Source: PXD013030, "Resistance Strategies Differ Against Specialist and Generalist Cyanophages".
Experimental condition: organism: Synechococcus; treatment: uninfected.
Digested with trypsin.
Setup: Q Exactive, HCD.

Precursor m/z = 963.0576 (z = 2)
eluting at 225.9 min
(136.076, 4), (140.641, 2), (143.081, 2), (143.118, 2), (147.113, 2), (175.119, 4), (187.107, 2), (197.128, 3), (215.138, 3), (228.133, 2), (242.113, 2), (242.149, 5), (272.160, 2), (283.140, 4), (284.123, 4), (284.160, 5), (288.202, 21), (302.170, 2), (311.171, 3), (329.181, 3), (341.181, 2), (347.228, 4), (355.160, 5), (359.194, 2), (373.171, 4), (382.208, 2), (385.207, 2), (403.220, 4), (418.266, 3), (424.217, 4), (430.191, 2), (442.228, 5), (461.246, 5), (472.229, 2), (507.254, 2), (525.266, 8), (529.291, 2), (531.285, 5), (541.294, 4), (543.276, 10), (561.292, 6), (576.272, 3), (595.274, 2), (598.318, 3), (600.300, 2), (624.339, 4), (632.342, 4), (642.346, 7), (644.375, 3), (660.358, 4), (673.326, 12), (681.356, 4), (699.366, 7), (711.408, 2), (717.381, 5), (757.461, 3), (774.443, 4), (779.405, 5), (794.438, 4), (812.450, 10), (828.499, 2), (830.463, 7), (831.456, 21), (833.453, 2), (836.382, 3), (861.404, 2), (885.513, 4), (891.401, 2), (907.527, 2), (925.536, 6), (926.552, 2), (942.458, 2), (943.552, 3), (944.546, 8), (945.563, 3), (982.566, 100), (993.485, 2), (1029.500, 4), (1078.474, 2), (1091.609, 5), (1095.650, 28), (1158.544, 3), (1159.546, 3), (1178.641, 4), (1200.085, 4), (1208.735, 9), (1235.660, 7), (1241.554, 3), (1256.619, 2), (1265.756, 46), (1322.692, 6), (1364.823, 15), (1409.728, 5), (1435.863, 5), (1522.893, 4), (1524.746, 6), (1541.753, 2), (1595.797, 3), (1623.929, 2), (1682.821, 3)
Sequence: TSITSAVGLLPGALIGADIR
Confidence: 98%
Next best: none close
Theoretical neutral mass: 1924.0993 Da
Mass error: +0.7 ppm
Cleavages seen: 16 of 19
Observed mass: 1924.101 Da
Interpreted peaks: 175.12 y1; 197.13 IT-H2O internal; 215.14 IT internal; 228.13 AVG internal; 242.15 GAL internal; 284.16 b3-H2O; 288.20 y2; 302.17 b3; 359.19 TSAV internal; 385.21 b4-H2O; 403.22 b4; 531.29 y5; 543.28 b6-H2O; 561.29 b6; 642.35 b7-H2O; 644.38 y6; 660.36 b7; 699.37 b8-H2O; 717.38 b8; 757.46 y7; 812.45 b9-H2O; 828.50 y8; 830.46 b9; 885.51 y9; 925.54 b10-H2O; 943.55 b10; 982.57 y10; 1095.65 y11; 1208.74 y12; 1265.76 y13; 1364.82 y14; 1435.86 y15; 1522.89 b17; 1623.93 y17